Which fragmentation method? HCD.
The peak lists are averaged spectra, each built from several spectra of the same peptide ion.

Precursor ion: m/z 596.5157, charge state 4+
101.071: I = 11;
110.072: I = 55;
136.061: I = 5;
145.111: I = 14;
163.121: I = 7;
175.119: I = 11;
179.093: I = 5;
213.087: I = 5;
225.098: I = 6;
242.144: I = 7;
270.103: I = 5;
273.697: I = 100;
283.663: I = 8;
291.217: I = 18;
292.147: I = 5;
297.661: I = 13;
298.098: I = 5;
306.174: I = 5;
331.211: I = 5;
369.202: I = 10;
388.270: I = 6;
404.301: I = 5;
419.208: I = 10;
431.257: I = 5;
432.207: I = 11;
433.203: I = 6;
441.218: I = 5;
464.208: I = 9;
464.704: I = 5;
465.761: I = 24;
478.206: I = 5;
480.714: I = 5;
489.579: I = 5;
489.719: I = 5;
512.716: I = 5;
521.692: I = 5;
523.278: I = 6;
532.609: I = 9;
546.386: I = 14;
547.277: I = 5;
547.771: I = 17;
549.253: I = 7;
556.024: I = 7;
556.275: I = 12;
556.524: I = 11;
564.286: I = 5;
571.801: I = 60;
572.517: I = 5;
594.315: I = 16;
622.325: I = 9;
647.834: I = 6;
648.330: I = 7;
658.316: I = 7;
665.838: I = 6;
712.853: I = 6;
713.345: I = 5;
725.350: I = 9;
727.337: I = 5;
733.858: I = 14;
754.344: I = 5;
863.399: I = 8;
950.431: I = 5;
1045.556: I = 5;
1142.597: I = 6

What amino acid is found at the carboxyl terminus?
Lysine, i.e. K.

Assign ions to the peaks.
291.217: y_1
546.386: y_3
273.697: y_3^2
331.211: y_4^2
431.257: y_6^2
464.208: y_14^4
292.147: b_1
658.316: b_4
478.206: b_6^2
465.761: y_7-98^2
1045.556: y_8-98
523.278: y_8-98^2
1142.597: y_9-98
571.801: y_9-98^2
622.325: y_10-98^2
665.838: y_11-98^2
594.315: b_4-64
754.344: b_5-64
512.716: b_7-18^2
213.087: PD internal
225.098: HS internal
270.103: C(cam)H-28 internal
298.098: C(cam)H internal
101.071: immonium Q
110.072: immonium H
145.111: tag ion

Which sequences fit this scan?
(itraq4)-M(ox)HTQC(cam)HSTPDS(ph)AEDVRK(itraq4)
ID confidence: 99%